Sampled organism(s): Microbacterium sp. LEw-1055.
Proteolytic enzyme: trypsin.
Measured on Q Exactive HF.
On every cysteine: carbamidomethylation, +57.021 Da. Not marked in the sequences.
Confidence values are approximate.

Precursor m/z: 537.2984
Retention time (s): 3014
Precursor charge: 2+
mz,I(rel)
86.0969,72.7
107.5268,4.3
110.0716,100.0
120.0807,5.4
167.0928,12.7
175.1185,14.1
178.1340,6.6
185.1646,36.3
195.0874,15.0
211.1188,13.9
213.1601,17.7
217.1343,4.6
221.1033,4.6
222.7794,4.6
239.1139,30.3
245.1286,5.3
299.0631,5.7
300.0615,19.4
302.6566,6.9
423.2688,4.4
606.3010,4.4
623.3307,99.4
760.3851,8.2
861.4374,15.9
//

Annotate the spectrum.
175.1185	y1
623.3307	y5
760.3851	y6
861.4374	y7
213.1601	b2
606.3010	y5-NH3
217.1343	b4-H2O^2
185.1646	a2
211.1188	TH-CO internal
221.1033	TH-H2O internal
239.1139	TH internal
245.1286	PF internal
86.0969	imm L/I
110.0716	imm H
120.0807	imm F

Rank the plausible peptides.
- IVTHPFFGR (99%)

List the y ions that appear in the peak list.
y1, y5, y6 and y7.

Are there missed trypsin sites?
Count: 0.

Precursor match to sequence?
With a calculated m/z of 537.2982, the error comes to +0.4 ppm.